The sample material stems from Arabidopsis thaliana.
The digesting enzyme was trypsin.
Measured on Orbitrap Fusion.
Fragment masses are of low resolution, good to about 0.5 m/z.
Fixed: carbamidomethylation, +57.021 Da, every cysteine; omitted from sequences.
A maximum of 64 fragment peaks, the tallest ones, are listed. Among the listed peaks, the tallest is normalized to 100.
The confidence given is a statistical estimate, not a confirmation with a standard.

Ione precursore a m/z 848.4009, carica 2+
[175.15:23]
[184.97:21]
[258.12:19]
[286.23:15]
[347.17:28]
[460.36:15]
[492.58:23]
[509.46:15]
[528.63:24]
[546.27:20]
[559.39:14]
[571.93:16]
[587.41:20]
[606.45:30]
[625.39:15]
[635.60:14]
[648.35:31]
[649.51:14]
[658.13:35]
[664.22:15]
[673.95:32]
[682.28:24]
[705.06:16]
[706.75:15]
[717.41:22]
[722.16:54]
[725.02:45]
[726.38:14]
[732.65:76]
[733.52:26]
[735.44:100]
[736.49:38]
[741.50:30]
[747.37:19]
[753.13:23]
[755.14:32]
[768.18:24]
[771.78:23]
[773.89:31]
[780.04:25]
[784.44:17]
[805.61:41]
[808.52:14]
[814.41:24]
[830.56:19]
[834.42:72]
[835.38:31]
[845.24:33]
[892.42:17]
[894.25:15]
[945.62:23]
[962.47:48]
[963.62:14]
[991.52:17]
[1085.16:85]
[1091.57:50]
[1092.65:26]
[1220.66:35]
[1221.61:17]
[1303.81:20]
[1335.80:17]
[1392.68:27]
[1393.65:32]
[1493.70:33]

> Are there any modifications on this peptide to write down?
No modification to report.

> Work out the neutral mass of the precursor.
1694.787 Da; that is (m/z − 1.00728) times 2.

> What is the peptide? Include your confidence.
TTTGDEEQVSSTLAEK
Est. probability: 99%

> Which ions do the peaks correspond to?
mz,ion
347.17,y3
460.36,y4
648.35,y6
735.44,y7
834.42,y8
962.47,y9
1091.57,y10
546.27,y10²⁺
1220.66,y11
1392.68,y13
1493.70,y14
747.37,y14²⁺
258.12,y2-H2O
717.41,y7-H2O
286.23,b3-H2O
175.15,a2
649.51,y6 iso1
736.49,y7 iso1
835.38,y8 iso1
963.62,y9 iso1
1092.65,y10 iso1
1221.61,y11 iso1

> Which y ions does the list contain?
y3, y4, y6, y7, y8, y9, y10, y11, y13 and y14.